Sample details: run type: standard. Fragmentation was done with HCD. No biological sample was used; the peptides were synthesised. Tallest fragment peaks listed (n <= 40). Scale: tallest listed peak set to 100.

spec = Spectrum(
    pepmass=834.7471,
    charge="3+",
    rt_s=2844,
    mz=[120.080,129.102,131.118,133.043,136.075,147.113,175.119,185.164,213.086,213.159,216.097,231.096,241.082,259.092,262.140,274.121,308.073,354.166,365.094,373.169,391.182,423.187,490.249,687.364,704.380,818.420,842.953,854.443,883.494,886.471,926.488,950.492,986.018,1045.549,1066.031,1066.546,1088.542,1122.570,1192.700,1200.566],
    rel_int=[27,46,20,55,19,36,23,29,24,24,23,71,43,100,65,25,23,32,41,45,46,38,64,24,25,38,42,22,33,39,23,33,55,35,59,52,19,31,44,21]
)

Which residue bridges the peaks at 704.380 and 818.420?
Gap: 114.040 | Match: asparagine (N) | Residue mass: 114.043

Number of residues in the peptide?
21 residues in total.

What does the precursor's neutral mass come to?
It comes to 2501.219 Da, via (m/z − 1.00728) × 3.

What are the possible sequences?
EELC[Carbamidomethyl]AQSPRC[Carbamidomethyl]LININTLVEDK - 0.99

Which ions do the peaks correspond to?
129.102 is y1-H2O; 133.043 is imm C(cam); 147.113 is y1; 185.164 is internal LV-CO; 213.159 is internal LV; 216.097 is internal QS; 231.096 is a2; 241.082 is b2-H2O; 259.092 is b2; 262.140 is y2; 274.121 is internal LC[Carbamidomethyl]; 354.166 is b3-H2O; 373.169 is y3-H2O; 391.182 is y3; 490.249 is y4; 704.380 is y6; 818.420 is y7; 842.953 is y14 2+; 886.471 is y15 2+; 950.492 is y16 2+; 986.018 is y17 2+; 1045.549 is y9; 1066.031 is y18 2+; 1122.570 is y19 2+

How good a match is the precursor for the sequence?
The expected m/z is 834.7491, making the error -2.4 ppm.

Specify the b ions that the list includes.
b2.